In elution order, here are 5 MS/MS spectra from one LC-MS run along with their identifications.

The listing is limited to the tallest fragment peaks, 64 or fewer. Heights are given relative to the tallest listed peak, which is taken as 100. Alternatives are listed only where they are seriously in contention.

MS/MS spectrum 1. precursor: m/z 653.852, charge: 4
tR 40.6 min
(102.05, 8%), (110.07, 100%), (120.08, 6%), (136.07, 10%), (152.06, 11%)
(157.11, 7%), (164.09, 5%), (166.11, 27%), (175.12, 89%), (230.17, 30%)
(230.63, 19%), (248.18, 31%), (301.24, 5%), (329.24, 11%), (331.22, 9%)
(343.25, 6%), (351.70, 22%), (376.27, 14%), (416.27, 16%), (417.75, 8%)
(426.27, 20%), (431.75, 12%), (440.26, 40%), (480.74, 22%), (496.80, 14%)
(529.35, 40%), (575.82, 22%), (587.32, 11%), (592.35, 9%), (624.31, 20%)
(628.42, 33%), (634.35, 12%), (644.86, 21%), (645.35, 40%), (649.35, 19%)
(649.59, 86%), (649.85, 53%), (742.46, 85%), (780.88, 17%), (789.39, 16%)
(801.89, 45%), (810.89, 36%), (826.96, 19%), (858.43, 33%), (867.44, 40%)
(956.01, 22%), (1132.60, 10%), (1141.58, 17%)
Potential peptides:
1. [TMT6plex]-VSIVNHLEFLRDEELEERR - confident, 99%
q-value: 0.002; Protein match: E3 ubiquitin-protein ligase HUWE1 (HUWE1, Q7Z6Z7); Precursor neutral mass: 2611.379 Da
Fragment assignments: 102.05 is immonium E, 110.07 is immonium H, 120.08 is immonium F, 157.11 is y1-H2O+, 166.11 is y2++, 175.12 is y1+, 230.17 is cleaved tag, 230.63 is y3++, 301.24 is a1+, 329.24 is b1+, 331.22 is y2+, 351.70 is y5++, 416.27 is b2+, 431.75 is b6-NH3++, 440.26 is b6++, 480.74 is y7++, 496.80 is b7++, 529.35 is b3+, 624.31 is y14+++, 628.42 is b4+, 649.35 is prec-H2O++++, 649.59 is prec-NH3++++, 649.85 is prec-NH3++++ isotope, 742.46 is b5+, 801.89 is y12-H2O++, 810.89 is y12++, 826.96 is b12++, 858.43 is y13-H2O++, 867.44 is y13++, 956.01 is b14++, 1141.58 is b17++

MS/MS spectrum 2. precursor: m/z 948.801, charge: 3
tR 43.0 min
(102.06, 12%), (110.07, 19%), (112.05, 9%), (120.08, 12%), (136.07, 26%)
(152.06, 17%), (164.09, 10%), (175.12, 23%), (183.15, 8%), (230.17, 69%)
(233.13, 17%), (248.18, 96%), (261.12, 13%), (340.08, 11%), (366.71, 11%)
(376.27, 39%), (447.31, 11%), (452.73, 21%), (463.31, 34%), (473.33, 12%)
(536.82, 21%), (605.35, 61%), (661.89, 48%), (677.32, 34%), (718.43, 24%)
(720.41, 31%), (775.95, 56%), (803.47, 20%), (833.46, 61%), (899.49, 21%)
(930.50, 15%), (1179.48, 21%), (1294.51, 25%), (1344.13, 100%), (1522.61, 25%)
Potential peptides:
1. [TMT6plex]-ENIK[TMT6plex]EHLLDDEEEDEEIMR - fairly confident, 90%
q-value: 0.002; Protein match: WD repeat-containing protein 7 (WDR7, Q9Y4E6); Precursor neutral mass: 2843.381 Da
Fragment assignments: 102.06 is immonium E, 110.07 is immonium H, 175.12 is y1+, 230.17 is cleaved tag, 536.82 is b5++, 605.35 is b6++, 661.89 is b7++, 677.32 is y5+, 718.43 is b8++, 775.95 is b9++, 833.46 is b10++, 1179.48 is y9+, 1294.51 is y10+, 1522.61 is y12+

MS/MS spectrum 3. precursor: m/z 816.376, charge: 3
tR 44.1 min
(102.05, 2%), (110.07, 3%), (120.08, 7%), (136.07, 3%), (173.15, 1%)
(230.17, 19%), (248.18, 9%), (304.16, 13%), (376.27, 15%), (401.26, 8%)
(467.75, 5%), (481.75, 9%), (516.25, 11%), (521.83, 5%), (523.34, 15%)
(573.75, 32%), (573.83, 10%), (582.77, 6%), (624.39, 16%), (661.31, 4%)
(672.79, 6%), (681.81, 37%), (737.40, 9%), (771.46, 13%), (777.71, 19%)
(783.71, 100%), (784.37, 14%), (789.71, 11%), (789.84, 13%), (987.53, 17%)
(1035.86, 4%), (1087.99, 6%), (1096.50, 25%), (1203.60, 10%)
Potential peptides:
1. [TMT6plex]-GGREGFES[Phospho]DTDSEFTFK[TMT6plex] - fairly confident, 90%
2. [TMT6plex]-GGREGFESDT[Phospho]DSEFTFK[TMT6plex] - doubtful, 5%
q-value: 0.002; Protein match: LIM domain only protein 7 (LMO7, Q8WWI1); Precursor neutral mass: 2446.106 Da
Fragment assignments for the leading candidate: 102.05 is immonium E, 120.08 is immonium F, 230.17 is cleaved tag, 376.27 is y1+, 481.75 is b7++, 516.25 is b8-H3PO4++, 523.34 is y2+, 624.39 is y3+, 681.81 is b11-H3PO4++, 771.46 is y4+, 783.71 is prec-H3PO4+++, 789.84 is b13-H3PO4++, 987.53 is y6+, 1203.60 is y8+

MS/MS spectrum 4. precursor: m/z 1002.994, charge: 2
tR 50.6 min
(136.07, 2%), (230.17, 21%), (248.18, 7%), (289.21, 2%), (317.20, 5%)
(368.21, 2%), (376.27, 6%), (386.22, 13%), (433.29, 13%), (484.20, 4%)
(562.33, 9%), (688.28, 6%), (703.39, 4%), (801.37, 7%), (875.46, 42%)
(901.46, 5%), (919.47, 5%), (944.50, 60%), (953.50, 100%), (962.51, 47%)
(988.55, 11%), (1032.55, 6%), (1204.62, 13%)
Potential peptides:
1. [TMT6plex]-SS[Phospho]GFISELPSEEGK[TMT6plex] - fairly confident, 95%
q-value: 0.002; Protein match: F-actin-uncapping protein LRRC16A (CARMIL1, Q5VZK9); Precursor neutral mass: 2003.973 Da
Fragment assignments: 230.17 is cleaved tag, 289.21 is a1+, 317.20 is b1+, 376.27 is y1+, 386.22 is b2-H3PO4+, 433.29 is y2+, 484.20 is b2+, 562.33 is y3+, 688.28 is b4+, 703.39 is b5-H3PO4+, 801.37 is b5+, 875.46 is y6+, 919.47 is b7-H3PO4+, 988.55 is y7+, 1032.55 is b8-H3PO4+, 1204.62 is y9+

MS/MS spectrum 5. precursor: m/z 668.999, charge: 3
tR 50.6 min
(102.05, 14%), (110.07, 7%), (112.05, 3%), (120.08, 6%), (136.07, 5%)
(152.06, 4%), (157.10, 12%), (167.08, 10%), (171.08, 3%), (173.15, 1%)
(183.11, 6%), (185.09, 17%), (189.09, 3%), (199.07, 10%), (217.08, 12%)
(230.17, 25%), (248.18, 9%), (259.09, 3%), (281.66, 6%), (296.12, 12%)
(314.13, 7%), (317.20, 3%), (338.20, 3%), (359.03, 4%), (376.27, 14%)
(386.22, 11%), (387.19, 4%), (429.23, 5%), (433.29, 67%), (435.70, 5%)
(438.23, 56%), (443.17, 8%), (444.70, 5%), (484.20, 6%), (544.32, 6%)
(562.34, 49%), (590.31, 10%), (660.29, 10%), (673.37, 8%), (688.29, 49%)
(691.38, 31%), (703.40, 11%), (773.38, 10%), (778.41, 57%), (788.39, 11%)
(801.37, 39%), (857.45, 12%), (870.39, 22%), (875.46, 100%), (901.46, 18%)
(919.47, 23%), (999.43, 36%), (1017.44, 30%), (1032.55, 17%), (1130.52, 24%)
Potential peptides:
1. [TMT6plex]-SS[Phospho]GFISELPSEEGK[TMT6plex] - fairly confident, 90%
2. [TMT6plex]-S[Phospho]SGFISELPSEEGK[TMT6plex] - doubtful, 5%
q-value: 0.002; Protein match: F-actin-uncapping protein LRRC16A (CARMIL1, Q5VZK9); Precursor neutral mass: 2003.975 Da
Fragment assignments for the leading candidate: 102.05 is immonium E, 120.08 is immonium F, 157.10 is int(PS-CO), 167.08 is int(PS-H2O), 185.09 is int(PS), 189.09 is int(SE-CO), 199.07 is int(SE-H2O), 217.08 is int(SE), 230.17 is cleaved tag, 259.09 is int(EE), 296.12 is int(PSE-H2O), 314.13 is int(PSE), 317.20 is b1+, 376.27 is y1+, 386.22 is b2-H3PO4+, 429.23 is y6-H2O++, 433.29 is y2+, 438.23 is y6++, 443.17 is int(PSEE), 484.20 is b2+, 544.32 is y3-H2O+, 562.34 is y3+, 590.31 is b4-H3PO4+, 660.29 is a4+, 673.37 is y4-H2O+, 688.29 is b4+, 691.38 is y4+, 703.40 is b5-H3PO4+, 773.38 is a5+, 778.41 is y5+, 801.37 is b5+, 857.45 is y6-H2O+, 870.39 is b6-H2O+, 875.46 is y6+, 919.47 is b7-H3PO4+, 999.43 is b7-H2O+, 1017.44 is b7+, 1032.55 is b8-H3PO4+, 1130.52 is b8+

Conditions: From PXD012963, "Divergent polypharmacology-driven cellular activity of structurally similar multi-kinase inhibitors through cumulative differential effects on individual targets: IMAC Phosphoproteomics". Species sampled: Homo sapiens. Sample details: strain: NCI-H1155; material: cells; health: lung cancer cell line; dose: 1 µM; time: 3 h; extract: IMAC phosphopeptide enrichment; tmt channels: DMSO vehicle, foretinib, cabozantinib (duplicates each). The proteins underwent trypsin digestion. Analysis was carried out on Q Exactive.